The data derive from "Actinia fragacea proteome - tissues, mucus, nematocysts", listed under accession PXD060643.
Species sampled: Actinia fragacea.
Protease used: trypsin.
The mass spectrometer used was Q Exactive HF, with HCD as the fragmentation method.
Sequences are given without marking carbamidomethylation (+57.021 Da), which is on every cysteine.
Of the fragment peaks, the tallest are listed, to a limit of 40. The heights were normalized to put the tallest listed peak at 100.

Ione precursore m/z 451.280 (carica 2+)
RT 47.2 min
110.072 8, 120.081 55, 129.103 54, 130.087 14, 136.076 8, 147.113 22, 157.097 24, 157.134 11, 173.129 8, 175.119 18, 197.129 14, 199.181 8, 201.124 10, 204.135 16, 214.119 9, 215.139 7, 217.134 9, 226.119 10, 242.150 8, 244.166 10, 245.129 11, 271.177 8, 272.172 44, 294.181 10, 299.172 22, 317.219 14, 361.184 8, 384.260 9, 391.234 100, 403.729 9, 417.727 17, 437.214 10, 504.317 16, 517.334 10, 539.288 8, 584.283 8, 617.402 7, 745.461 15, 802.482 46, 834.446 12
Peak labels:
mz,ion
147.113,y1
294.181,y2
391.234,y3
504.317,y4
617.402,y5
745.461,y7
802.482,y8
157.097,b2
214.119,b3
130.087,y1-NH3
129.103,a2
217.134,PF-CO internal
242.150,GAL internal
245.129,PF internal
299.172,GGAL internal
120.081,imm(F)
Potential peptides:
1) VGGALLPFK (confidence 99%)
PTMs: none; Molecular formula: C44H72N10O10; Monoisotopic mass: 900.5433 Da; Intensity explained: 59%; Precursor neutral mass: 900.545 Da; Residues whose order the peaks leave open: none